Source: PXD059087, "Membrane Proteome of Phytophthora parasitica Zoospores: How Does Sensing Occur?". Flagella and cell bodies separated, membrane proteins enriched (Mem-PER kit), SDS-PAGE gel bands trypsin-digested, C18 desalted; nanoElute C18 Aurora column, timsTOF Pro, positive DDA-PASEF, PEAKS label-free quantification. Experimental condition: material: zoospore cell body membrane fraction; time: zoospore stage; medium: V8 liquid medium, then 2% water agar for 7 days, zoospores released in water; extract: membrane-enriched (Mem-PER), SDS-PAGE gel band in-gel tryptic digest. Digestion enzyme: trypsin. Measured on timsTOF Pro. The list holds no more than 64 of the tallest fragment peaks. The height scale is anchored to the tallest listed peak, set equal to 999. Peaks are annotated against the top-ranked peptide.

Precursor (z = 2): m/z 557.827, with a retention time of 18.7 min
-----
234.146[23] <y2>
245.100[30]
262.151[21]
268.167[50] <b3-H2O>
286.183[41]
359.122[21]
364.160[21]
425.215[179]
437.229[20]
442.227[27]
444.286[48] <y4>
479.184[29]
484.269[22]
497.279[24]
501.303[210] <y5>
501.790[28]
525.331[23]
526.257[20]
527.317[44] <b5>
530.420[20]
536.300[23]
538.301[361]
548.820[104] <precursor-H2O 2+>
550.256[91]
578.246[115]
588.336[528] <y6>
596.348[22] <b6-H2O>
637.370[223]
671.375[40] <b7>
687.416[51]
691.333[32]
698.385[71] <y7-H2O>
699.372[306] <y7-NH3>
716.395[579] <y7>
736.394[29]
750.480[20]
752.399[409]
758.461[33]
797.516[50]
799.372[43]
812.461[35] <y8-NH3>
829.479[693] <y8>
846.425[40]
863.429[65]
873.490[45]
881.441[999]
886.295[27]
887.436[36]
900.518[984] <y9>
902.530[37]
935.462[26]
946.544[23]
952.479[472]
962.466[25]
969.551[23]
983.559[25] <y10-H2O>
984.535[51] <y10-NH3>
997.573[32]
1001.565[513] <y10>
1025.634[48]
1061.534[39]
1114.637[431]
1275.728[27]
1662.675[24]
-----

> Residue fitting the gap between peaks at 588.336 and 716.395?
Taking the difference yields 128.059, in agreement with glutamine (Q), residue mass 128.059.

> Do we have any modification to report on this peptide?
No modification to report.

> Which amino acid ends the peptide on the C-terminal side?
The residue is lysine (K).

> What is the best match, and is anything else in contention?
ITALQSGPLSK
P(correct): 99%
Other possibilities: none in contention

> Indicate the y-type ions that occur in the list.
y2, y4, y5, y6, y7, y8, y9 and y10.

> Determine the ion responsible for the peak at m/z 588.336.
The ion observed at m/z 588.336 is y6. It represents the last 6 residues (SGPLSK), charge 1+.